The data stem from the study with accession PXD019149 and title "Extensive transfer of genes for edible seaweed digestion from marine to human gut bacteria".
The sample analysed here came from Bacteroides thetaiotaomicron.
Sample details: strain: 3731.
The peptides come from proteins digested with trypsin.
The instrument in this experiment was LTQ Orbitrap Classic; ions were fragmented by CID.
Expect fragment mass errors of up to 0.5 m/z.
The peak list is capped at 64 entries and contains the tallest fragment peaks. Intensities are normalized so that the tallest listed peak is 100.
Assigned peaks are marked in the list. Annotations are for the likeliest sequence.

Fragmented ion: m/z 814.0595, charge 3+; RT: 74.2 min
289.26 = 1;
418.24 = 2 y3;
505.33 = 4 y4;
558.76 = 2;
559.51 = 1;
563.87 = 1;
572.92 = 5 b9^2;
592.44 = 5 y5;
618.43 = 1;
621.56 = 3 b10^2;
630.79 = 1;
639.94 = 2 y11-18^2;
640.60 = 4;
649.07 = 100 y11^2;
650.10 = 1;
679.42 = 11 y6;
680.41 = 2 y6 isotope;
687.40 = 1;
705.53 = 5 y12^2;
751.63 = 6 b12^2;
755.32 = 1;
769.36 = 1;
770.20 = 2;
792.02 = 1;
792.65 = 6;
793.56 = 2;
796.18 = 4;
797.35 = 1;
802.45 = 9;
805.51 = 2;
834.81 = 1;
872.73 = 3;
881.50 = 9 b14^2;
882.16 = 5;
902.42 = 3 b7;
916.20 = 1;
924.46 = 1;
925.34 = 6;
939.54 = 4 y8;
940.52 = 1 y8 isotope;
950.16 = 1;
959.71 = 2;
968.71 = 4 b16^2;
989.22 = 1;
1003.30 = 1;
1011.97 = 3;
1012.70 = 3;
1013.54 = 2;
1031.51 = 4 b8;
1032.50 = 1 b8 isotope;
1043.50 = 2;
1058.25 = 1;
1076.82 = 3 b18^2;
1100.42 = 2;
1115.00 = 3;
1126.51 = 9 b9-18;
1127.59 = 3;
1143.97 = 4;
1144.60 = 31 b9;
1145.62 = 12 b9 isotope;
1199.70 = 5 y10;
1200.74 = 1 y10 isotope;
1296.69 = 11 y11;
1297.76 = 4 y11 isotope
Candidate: ELSKEWEELPPYFISSSENR
Estimated confidence: 99%
Formula: C110H162N26O37
Calculated mass: 2439.1594 Da
Intensity explained: 73%
Bonds covered: 10 of 19
Protein match: Probable GTP-binding protein EngB (engB, Q8A8T4)
Position in protein: 162-181
Order not fixed by the main ion series: E1-E7, P11-Y12, F13-I14, N19-R20